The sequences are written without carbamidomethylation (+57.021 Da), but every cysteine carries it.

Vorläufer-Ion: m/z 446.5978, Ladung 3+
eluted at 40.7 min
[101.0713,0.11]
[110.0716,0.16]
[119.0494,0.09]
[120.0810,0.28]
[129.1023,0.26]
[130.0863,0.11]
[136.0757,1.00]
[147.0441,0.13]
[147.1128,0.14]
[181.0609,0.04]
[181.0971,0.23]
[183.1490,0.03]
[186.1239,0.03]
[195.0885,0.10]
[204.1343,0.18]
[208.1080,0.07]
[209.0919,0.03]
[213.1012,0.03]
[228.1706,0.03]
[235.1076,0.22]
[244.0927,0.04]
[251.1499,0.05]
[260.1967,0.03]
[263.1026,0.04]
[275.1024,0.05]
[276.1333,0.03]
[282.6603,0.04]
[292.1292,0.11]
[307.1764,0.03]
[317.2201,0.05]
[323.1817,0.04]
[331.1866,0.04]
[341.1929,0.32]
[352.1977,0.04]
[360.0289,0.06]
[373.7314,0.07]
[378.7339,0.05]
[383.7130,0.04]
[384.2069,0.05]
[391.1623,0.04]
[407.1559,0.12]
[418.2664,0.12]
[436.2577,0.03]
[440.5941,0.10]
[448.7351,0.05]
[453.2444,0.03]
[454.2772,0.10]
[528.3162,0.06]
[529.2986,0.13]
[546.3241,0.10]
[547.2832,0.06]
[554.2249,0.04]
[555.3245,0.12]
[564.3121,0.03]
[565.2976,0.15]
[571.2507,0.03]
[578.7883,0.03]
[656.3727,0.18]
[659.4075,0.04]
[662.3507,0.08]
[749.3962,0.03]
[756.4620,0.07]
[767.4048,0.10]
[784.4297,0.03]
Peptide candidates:
  QPVKEPLQTGLK (confident)
Modifications: none | Calculated mass: 1336.7715 Da | Matched intensity: 30% | Bond coverage: 7 of 11 | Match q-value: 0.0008 | Taxon: Segatella baroniae | Precursor neutral mass: 1336.772 Da | Order not shown by the fragments: Q1-E5
What each peak is: y1-H2O = 129.1023; b5-NH3 = 565.2976; y1 = 147.1128; y5-NH3 = 529.2986; y4 = 418.2664; a1 = 101.0713; y1-NH3 = 130.0863; y5 = 546.3241; parent-H2O+++ = 440.5941; b6-NH3 = 662.3507; y7 = 756.4620; b2-H2O = 208.1080; y5-H2O = 528.3162; y3 = 317.2201; y7++ = 378.7339; y6 = 659.4075; b5-H2O++ = 282.6603; b6-H2O++ = 331.1866; y2 = 260.1967; b5-H2O = 564.3121; b2-NH3 = 209.0919; b3-H2O = 307.1764; b4-NH3 = 436.2577
Probably co-isolated: YQDFQTTIHGK/3 at m/z 446.55, with y2 = 204.1343; b2 = 292.1292; y3 = 341.1929; b3 = 407.1559; y4 = 454.2772; b4 = 554.2249; y5 = 555.3245; y6 = 656.3727; y7 = 784.4297

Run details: Sample from Segatella baroniae B14. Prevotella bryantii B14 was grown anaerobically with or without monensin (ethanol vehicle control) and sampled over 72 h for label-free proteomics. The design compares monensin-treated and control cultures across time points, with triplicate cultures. Sample conditions: strain: B14; material: cells; medium: M2-B. The proteins had been digested by trypsin. Spectra from Q Exactive HF, fragmentation method HCD.